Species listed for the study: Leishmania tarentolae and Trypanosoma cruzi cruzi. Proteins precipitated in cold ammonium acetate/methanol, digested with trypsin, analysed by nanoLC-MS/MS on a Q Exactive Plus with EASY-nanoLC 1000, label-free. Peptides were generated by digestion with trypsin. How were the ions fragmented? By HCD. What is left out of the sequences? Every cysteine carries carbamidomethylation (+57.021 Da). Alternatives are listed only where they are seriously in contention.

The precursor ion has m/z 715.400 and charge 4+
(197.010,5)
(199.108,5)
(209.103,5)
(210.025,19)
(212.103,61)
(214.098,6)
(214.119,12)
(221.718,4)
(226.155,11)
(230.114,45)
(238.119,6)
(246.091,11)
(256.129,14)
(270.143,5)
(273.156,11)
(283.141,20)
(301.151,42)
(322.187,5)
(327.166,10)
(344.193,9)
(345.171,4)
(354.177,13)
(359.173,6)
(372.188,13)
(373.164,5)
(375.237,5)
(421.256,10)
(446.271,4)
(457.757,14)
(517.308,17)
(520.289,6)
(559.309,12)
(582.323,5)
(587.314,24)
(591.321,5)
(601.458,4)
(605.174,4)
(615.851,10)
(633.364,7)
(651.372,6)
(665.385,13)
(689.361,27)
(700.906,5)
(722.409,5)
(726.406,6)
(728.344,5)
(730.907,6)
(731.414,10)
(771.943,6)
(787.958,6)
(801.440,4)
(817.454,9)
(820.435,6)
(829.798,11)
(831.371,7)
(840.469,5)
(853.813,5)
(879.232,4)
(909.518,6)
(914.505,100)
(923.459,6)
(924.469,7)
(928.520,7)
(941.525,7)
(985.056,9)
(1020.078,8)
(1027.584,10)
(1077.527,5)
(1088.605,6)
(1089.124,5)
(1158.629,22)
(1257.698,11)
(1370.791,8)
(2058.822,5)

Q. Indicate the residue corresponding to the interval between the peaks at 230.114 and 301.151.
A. A difference of 71.037 is observed; it matches alanine (A), residue mass 71.037.

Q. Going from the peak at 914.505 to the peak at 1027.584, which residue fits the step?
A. The gap equals 113.079 and corresponds to leucine or isoleucine (L/I), which has a residue mass of 113.084.

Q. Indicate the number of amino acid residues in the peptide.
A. Residues: 28.

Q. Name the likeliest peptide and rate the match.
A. ASAAAPTLHAILYHALVMIPKGDALTGR - almost certain

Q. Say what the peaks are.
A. 446.271: y4, 517.308: y5, 689.361: y7, 817.454: y8, 273.156: y8^3, 914.505: y9, 457.757: y9^2, 1027.584: y10, 1158.629: y11, 1257.698: y12, 1370.791: y13, 1020.078: y19^2, 1088.605: y20^2, 829.798: y23^3, 230.114: b3, 301.151: b4, 372.188: b5, 820.435: b9, 801.440: b16^2, 212.103: b3-18, 283.141: b4-18, 354.177: b5-18, 344.193: a5, 199.108: PT internal, 209.103: HA internal, 214.119: AAA internal, 226.155: PK internal, 270.143: APT internal, 322.187: LHA internal, 421.256: HALV internal, 520.289: PTLHA internal, 582.323: PKGDAL internal

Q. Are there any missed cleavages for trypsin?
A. Total missed: 1 (after K21).